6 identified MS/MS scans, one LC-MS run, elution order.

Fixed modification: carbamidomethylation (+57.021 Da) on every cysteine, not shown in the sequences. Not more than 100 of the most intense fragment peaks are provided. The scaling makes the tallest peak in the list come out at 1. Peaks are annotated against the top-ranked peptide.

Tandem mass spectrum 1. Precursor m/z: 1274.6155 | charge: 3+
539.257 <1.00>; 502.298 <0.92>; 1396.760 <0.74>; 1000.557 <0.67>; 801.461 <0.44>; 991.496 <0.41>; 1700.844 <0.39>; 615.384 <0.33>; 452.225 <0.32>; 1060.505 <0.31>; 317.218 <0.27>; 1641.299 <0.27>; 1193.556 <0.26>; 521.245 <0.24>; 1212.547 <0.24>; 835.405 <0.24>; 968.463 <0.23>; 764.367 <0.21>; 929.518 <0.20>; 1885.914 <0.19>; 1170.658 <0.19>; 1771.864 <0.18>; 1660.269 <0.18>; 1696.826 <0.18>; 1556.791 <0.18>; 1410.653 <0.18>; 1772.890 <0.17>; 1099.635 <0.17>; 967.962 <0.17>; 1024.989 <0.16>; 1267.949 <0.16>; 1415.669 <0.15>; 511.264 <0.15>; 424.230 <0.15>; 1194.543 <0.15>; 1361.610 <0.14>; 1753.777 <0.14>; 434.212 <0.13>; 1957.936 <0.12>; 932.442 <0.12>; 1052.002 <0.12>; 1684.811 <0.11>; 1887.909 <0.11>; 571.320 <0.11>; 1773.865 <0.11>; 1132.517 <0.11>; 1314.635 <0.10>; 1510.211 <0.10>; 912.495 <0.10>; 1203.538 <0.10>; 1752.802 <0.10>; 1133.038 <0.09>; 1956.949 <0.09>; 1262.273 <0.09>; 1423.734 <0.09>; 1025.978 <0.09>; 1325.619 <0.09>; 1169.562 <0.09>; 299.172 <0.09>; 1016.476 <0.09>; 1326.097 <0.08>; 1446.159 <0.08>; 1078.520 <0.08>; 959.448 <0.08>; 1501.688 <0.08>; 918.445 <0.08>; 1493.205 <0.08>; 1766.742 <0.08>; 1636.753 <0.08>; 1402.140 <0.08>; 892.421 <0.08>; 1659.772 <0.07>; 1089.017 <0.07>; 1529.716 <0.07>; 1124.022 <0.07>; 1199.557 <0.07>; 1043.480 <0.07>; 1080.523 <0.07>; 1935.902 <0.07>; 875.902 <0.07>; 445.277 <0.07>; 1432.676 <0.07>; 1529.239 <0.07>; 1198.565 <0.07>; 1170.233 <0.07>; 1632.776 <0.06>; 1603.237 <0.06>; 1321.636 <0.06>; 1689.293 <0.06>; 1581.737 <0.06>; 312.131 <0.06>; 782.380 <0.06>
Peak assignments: 317.218 -> y3 +LGK; 445.277 -> y4 +Q; 502.298 -> y5 +G; 615.384 -> y6 +I; 801.461 -> y7 +W; 929.518 -> y8 +Q; 1000.557 -> y9 +A; 1099.635 -> y10 +V; 1170.658 -> y11 +A; 1396.760 -> y13 +PE; 1556.791 -> y14 +C; 1700.844 -> y16 +GS; 1771.864 -> y17 +A; 1885.914 -> y18 +N; 1956.949 -> y19 +A; 1493.205 -> y29++; 1641.299 -> y32++ +PQA; 1684.811 -> y33++ +S; 452.225 -> b5; 539.257 -> b6 +S; 764.367 -> b8 +PQ; 835.405 -> b9 +A; 892.421 -> b10 +G; 991.496 -> b11 +V; 1078.520 -> b12 +S; 1193.556 -> b13 +D; 1321.636 -> b14 +K; 1636.753 -> b17 +EGE; 875.902 -> b18++ +N; 932.442 -> b19++ +L; 967.962 -> b20++ +A; 1024.989 -> b21++ +N; 1060.505 -> b22++ +A; 1089.017 -> b23++ +G; 1132.517 -> b24++ +S; 1212.547 -> b25++ +C; 1410.653 -> b29++; 1446.159 -> b30++ +A; 1510.211 -> b31++ +Q; 1603.237 -> b32++ +W; 1659.772 -> b33++ +I; 912.495 -> y8-NH3; 1632.776 -> y32-NH3++; 434.212 -> b5-H2O; 521.245 -> b6-H2O; 1432.676 -> b15-H2O; 959.448 -> b20-NH3++; 1016.476 -> b21-NH3++; 1052.002 -> b22-NH3++; 1124.022 -> b24-NH3++; 1203.538 -> b25-H2O++; 1402.140 -> b29-NH3++; 1501.688 -> b31-NH3++; 424.230 -> a5; 511.264 -> a6; 1267.949 -> prec-H2O+++; 299.172 -> internal NLA; 312.131 -> internal SHS; 968.463 -> b20++ M+1; 1660.269 -> b33++ M+1; 1957.936 -> y19 M+1
Top candidate: GGLSHSPQAGVSDKEGENLANAGSCPEAVAQWIGQLGK as its M+2 isotope
Estimated probability: 99%
Chemical formula: C161H255N49O57S
Protein: SCP domain-containing protein (NEMVEDRAFT_v1g207412, A7S660)

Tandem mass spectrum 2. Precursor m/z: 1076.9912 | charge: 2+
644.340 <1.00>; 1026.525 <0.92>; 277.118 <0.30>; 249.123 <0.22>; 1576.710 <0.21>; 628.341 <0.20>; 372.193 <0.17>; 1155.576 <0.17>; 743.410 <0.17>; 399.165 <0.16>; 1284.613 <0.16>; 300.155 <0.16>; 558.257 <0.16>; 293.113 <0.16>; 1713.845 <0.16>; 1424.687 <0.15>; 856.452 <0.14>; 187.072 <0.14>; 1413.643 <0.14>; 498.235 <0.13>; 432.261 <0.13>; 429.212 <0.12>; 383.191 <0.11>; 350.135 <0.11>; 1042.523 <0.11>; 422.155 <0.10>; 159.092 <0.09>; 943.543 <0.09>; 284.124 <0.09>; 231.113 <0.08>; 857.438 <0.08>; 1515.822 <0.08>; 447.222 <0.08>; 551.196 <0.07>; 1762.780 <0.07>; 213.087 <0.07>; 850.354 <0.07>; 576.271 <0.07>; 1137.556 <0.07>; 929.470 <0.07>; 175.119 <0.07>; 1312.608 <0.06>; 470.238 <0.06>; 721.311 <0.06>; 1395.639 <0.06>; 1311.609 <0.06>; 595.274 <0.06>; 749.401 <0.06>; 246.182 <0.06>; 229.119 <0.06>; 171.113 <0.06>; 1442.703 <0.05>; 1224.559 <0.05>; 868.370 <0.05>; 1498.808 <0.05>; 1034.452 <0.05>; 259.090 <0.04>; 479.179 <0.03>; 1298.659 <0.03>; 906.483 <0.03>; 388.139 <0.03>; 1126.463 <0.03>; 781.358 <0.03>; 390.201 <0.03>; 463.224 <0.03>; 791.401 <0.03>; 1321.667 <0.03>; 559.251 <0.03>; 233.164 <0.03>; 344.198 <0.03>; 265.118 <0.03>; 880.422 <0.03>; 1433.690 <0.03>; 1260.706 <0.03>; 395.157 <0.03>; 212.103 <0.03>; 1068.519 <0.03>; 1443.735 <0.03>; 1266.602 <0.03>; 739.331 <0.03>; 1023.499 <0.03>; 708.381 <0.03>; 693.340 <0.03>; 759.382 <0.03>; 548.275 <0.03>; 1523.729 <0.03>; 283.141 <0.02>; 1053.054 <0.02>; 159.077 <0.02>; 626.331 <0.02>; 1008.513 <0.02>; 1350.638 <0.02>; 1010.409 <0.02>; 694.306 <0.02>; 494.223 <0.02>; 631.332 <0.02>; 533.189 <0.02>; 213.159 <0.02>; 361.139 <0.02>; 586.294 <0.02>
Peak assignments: 246.182 -> y2 +VK; 432.261 -> y3 +W; 644.340 -> y5 +PD; 743.410 -> y6 +V; 929.470 -> y8 +GE; 1026.525 -> y9 +P; 1155.576 -> y10 +E; 1284.613 -> y11 +E; 1413.643 -> y12 +E; 1576.710 -> y13 +Y; 1762.780 -> y15 +GE; 277.118 -> b2 +EF; 390.201 -> b3 +L; 447.222 -> b4 +G; 576.271 -> b5 +E; 739.331 -> b6 +Y; 868.370 -> b7 +E; 1126.463 -> b9 +EE; 626.331 -> y5-H2O; 1008.513 -> y9-H2O; 1137.556 -> y10-H2O; 1266.602 -> y11-H2O; 1395.639 -> y12-H2O; 372.193 -> b3-H2O; 429.212 -> b4-H2O; 558.257 -> b5-H2O; 721.311 -> b6-H2O; 850.354 -> b7-H2O; 249.123 -> a2; 548.275 -> a5; 159.077 -> internal GE-CO; 171.113 -> internal LG; 187.072 -> internal GE; 213.087 -> internal PD; 229.119 -> internal EV; 265.118 -> internal EY-CO; 284.124 -> internal EPG; 293.113 -> internal EY; 300.155 -> internal LGE; 350.135 -> internal GEY; 383.191 -> internal PGEV; 399.165 -> internal PDW; 422.155 -> internal EYE; 479.179 -> internal GEYE; 498.235 -> internal VPDW; 551.196 -> internal EYEE; 595.274 -> internal PGEVPD; 159.092 -> imm W
Top candidate: EFLGEYEEEPGEVPDWVK as its M+1 isotope
Estimated probability: 99%
Chemical formula: C99H138N20O34
Protein: Reticulocalbin-3 (NEMVEDRAFT_v1g190767, A7SKE6)

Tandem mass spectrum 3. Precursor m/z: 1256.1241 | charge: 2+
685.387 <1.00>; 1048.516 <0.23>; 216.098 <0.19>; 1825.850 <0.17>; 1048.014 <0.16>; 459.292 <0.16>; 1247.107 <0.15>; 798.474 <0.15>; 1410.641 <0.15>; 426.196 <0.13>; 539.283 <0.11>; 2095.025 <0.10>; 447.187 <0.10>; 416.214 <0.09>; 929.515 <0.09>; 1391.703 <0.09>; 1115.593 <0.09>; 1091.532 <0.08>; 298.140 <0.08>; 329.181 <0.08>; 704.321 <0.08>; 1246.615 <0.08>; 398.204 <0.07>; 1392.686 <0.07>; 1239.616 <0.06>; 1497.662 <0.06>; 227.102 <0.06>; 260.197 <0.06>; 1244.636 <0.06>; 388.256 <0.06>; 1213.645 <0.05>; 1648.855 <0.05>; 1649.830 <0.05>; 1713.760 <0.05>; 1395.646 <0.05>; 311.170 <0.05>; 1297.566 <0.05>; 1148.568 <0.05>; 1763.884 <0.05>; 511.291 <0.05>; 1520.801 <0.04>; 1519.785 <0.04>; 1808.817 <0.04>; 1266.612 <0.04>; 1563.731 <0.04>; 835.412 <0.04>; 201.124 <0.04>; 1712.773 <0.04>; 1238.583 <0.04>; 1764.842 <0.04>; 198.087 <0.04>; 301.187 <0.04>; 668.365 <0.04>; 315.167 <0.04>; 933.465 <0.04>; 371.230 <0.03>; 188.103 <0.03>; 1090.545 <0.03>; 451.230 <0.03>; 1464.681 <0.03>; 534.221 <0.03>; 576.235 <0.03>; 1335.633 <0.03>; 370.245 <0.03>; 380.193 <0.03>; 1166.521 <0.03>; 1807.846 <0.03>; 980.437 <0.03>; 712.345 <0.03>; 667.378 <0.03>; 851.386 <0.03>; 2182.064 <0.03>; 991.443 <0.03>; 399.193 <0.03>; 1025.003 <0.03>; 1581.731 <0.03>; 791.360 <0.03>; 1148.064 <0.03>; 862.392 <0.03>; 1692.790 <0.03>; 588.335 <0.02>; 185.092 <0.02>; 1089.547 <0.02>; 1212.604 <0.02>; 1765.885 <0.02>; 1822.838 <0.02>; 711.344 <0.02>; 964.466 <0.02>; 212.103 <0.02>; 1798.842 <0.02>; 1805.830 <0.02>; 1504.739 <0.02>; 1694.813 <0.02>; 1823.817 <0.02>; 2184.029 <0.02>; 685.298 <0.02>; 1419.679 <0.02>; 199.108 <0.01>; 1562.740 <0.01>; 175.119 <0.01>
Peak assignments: 260.197 -> y2 +LK; 388.256 -> y3 +Q; 459.292 -> y4 +A; 588.335 -> y5 +E; 685.387 -> y6 +P; 798.474 -> y7 +I; 929.515 -> y8 +M; 1115.593 -> y9 +W; 1244.636 -> y10 +E; 1391.703 -> y11 +F; 1519.785 -> y12 +K; 1648.855 -> y13 +E; 1763.884 -> y14 +D; 2095.025 -> y17 +PSF; 1048.014 -> y17++; 2182.064 -> y18 +S; 1091.532 -> y18++; 1148.064 -> y19++ +L; 216.098 -> b2 +NT; 329.181 -> b3 +L; 416.214 -> b4 +S; 862.392 -> b8; 991.443 -> b9 +E; 1266.612 -> b11 +KF; 1395.646 -> b12 +E; 1581.731 -> b13 +W; 791.360 -> b13++; 1712.773 -> b14 +M; 1825.850 -> b15 +I; 370.245 -> y3-H2O; 371.230 -> y3-NH3; 667.378 -> y6-H2O; 668.365 -> y6-NH3; 198.087 -> b2-H2O; 311.170 -> b3-H2O; 398.204 -> b4-H2O; 399.193 -> b4-NH3; 1563.731 -> b13-H2O; 1807.846 -> b15-H2O; 1808.817 -> b15-NH3; 188.103 -> a2; 301.187 -> a3; 1246.615 -> prec-H2O++; 1247.107 -> prec-NH3++; 185.092 -> internal SP; 199.108 -> internal PE-CO; 201.124 -> internal LS; 227.102 -> internal PE; 298.140 -> internal PEA; 426.196 -> internal PEAQ; 447.187 -> internal PSFD; 539.283 -> internal PEAQL; 576.235 -> internal PSFDE; 704.321 -> internal PSFDEK; 1048.516 -> y17++ M+1; 1148.568 -> y19++ M+1; 1520.801 -> y12 M+1
Top candidate: NTLSPSFDEKFEWMIPEAQLK as its M+1 isotope
Estimated probability: 99%
Chemical formula: C115H172N26O35S
Protein: Uncharacterized protein (NEMVEDRAFT_v1g247335, A7STM9)

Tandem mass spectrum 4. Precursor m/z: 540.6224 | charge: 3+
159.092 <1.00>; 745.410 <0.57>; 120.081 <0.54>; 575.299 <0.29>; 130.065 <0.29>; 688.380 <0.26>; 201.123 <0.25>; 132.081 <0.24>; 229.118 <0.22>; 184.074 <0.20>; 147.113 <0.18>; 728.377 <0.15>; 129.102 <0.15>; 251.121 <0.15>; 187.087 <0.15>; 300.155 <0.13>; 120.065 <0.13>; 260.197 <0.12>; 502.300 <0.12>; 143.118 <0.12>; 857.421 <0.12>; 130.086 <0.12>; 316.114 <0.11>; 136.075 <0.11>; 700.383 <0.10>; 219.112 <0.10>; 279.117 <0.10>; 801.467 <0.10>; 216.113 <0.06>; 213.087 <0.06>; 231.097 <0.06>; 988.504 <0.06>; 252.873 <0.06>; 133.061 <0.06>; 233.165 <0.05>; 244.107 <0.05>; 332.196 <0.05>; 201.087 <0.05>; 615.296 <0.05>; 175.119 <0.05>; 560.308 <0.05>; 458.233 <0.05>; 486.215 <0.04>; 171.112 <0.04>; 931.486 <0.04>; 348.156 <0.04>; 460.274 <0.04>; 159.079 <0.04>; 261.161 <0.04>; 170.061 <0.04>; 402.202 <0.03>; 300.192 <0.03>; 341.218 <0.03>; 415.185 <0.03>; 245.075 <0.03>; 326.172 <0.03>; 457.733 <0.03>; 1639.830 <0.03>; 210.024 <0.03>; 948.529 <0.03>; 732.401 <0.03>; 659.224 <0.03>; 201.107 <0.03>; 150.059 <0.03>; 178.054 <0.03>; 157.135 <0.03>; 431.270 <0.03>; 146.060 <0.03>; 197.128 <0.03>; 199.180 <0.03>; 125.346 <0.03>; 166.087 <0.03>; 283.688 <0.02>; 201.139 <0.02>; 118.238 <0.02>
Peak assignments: 147.113 -> y1 +K; 260.197 -> y2 +L; 460.274 -> y4 +EA; 575.299 -> y5 +D; 688.380 -> y6 +L; 745.410 -> y7 +G; 931.486 -> y8 +W; 988.504 -> y9 +G; 229.118 -> b2 +VE; 300.155 -> b3 +A; 560.308 -> b5 +FI; 129.102 -> y1-H2O; 130.086 -> y1-NH3; 728.377 -> y7-NH3; 457.733 -> y8-NH3++; 201.123 -> a2; 143.118 -> internal GL-CO; 171.112 -> internal GL; 201.087 -> internal EA; 216.113 -> internal GW-CO; 219.112 -> internal AF; 233.165 -> internal FI-CO; 244.107 -> internal GW; 245.075 -> internal DE; 261.161 -> internal FI; 316.114 -> internal DEA; 332.196 -> internal AFI; 348.156 -> internal EAF; 415.185 -> internal GLDE; 120.081 -> imm F; 159.092 -> imm W; 458.233 -> y8-NH3++ M+1
Top candidate: VEAFIAGWGLDEALK as its M+1 isotope
Estimated probability: 99%
Chemical formula: C76H115N17O22
Protein: phosphoenolpyruvate mutase (NEMVEDRAFT_v1g189422, A7SG07)

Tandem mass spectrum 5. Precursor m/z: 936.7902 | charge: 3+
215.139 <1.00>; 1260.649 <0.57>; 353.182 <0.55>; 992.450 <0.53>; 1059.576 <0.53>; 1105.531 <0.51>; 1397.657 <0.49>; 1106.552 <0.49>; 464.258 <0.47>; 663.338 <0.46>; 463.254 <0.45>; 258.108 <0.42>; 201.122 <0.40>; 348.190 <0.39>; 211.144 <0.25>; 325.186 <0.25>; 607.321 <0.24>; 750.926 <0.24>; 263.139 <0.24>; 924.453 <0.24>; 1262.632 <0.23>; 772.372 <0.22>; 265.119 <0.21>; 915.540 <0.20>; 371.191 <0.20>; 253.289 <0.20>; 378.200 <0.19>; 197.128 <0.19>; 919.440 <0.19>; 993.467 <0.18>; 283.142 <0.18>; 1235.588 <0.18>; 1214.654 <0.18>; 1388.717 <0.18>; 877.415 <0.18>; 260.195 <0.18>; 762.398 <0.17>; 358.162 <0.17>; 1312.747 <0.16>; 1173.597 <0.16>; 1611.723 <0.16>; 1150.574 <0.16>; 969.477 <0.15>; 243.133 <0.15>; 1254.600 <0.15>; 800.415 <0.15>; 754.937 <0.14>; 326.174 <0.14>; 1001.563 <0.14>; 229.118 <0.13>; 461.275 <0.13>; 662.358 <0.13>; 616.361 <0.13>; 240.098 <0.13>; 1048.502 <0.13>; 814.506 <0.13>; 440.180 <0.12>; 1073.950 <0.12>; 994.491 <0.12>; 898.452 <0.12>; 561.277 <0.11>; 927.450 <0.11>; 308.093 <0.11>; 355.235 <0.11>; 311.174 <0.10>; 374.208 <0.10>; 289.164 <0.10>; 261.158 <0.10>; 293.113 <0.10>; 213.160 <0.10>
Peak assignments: 261.158 -> y2 +NK; 348.190 -> y3 +S; 461.275 -> y4 +L; 663.338 -> y6 +SD; 762.398 -> y7 +V; 877.415 -> y8 +D; 992.450 -> y9 +D; 1105.531 -> y10 +L; 1397.657 -> y12 +YE; 215.139 -> b2 +TI; 378.200 -> b3 +Y; 1262.632 -> b11; 197.128 -> b2-H2O; 358.162 -> internal ELD; 440.180 -> internal FYE
Top candidate: TIYIKDPTCGIFYELDDVSDLSNK as its M+2 isotope
Estimated probability: 99%
Chemical formula: C125H192N28O43S
Protein: Actin interacting protein 3-like C-terminal domain-containing protein (NEMVEDRAFT_v1g240865, A7RUX7)

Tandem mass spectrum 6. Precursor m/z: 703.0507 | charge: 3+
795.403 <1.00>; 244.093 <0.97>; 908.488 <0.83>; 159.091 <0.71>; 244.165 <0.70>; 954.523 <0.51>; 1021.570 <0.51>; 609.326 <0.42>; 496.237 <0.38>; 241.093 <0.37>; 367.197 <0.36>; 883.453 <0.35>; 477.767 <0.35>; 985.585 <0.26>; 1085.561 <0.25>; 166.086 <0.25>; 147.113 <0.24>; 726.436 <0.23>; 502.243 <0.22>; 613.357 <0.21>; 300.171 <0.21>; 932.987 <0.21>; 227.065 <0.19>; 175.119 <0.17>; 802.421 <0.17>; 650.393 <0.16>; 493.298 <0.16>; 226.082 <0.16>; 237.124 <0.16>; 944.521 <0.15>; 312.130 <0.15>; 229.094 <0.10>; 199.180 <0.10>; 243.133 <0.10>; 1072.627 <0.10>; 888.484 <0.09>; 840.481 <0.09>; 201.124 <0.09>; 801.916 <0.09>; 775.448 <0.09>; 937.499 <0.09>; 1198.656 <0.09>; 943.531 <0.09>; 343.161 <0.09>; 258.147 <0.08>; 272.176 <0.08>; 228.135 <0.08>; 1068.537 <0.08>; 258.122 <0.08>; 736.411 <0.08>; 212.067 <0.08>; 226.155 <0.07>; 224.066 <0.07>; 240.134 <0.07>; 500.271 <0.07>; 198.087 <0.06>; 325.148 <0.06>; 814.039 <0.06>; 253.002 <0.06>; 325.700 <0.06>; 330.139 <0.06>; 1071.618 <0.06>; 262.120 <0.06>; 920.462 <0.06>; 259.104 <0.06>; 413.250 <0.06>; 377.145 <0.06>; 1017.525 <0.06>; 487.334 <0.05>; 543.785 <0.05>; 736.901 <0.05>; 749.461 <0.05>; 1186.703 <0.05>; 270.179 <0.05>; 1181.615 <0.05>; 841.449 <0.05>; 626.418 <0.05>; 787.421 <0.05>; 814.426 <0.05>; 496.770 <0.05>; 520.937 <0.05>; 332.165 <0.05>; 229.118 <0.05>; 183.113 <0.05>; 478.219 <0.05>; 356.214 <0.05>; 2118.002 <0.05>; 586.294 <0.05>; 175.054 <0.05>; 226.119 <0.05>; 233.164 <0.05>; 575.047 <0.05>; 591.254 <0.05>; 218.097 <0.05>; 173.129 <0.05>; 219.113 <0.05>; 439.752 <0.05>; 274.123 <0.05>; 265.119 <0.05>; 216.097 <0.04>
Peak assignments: 147.113 -> y1 +K; 367.197 -> y3 +GY; 496.237 -> y4 +E; 609.326 -> y5 +L; 795.403 -> y6 +W; 908.488 -> y7 +I; 1021.570 -> y8 +L; 258.147 -> b2 +KE; 500.271 -> b4 +LE; 613.357 -> b5 +I; 726.436 -> b6 +L; 840.481 -> b7 +N; 954.523 -> b8 +N; 477.767 -> b8++; 1085.561 -> b9 +M; 1198.656 -> b10 +L; 240.134 -> b2-H2O; 937.499 -> b8-NH3; 1068.537 -> b9-NH3; 1181.615 -> b10-NH3; 228.135 -> internal LN; 229.094 -> internal NN; 243.133 -> internal EL; 272.176 -> internal IW-CO; 300.171 -> internal IW; 159.091 -> imm W
Top candidate: KELEILNNMLIWLEGYK as its M+1 isotope
Estimated probability: 99%
Chemical formula: C98H156N22O27S
Protein: Sulfatase N-terminal domain-containing protein (NEMVEDRAFT_v1g157973, A7RFN2)

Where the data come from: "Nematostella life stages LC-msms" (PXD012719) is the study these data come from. Source organism: Nematostella vectensis. For digestion, trypsin was used. Fragmentation: HCD; instrument: Q Exactive.